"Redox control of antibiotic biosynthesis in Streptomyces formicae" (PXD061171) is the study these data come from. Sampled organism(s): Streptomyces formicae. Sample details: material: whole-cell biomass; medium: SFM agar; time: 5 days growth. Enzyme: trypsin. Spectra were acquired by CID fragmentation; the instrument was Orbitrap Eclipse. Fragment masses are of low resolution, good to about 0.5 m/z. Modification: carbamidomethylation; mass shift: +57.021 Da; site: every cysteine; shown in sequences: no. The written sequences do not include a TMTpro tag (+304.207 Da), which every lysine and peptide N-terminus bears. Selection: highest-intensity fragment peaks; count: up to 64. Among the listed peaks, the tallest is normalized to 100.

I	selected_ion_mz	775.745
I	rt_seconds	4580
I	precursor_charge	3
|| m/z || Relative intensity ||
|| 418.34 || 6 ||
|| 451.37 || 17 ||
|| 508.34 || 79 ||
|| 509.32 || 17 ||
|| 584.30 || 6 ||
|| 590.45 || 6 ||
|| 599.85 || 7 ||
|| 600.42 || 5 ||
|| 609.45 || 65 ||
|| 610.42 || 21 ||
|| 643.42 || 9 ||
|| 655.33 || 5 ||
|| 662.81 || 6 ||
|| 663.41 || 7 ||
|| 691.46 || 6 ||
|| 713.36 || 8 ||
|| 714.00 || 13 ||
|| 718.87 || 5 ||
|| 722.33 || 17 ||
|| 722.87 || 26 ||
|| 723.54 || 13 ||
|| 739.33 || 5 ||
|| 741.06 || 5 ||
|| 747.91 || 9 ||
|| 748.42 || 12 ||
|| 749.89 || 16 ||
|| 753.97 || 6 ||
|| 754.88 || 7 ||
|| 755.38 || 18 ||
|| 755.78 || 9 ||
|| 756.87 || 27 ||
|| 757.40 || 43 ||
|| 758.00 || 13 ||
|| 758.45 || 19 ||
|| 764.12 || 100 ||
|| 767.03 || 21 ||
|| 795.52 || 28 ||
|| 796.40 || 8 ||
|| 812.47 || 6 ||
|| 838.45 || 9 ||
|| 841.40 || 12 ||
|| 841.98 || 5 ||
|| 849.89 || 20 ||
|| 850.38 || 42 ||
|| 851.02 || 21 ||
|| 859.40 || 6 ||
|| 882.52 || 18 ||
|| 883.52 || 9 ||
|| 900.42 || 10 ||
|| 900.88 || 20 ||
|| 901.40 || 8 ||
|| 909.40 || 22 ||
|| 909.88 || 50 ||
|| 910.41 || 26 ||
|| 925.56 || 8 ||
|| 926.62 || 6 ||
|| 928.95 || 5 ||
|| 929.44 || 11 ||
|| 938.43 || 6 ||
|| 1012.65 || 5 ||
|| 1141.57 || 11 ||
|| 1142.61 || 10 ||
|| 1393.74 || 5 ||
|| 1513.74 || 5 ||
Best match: LTATFSSEGSGTSWTGK
Est. probability: 99%
Calculated mass: 2324.2145 Da; Intensity explained: 43%; From protein: chitinase (KY5_0974, A0A291Q306); Organism: Streptomyces formicae; Observed mass: 2324.213 Da; Residues whose order the peaks leave open: T2-A3, G11-T12
Labelled peaks: y1 at 451.37 | y2 at 508.34 | y3 at 609.45 | y4 at 795.52 | y5 at 882.52 | b1 at 418.34 | b3 at 590.45 | b4 at 691.46 | b5 at 838.45 | b6 at 925.56 | b7 at 1012.65 | b8 at 1141.57 | b9++ at 599.85 | b10++ at 643.42 | b12++ at 722.33 | b15++ at 909.88 | b11-H2O++ at 662.81 | b12-H2O++ at 713.36 | b14-H2O++ at 849.89 | b15-H2O++ at 900.42 | b16-H2O++ at 928.95 | y2 isotope at 509.32 | y3 isotope at 610.42 | y4 isotope at 796.40 | y5 isotope at 883.52 | b6 isotope at 926.62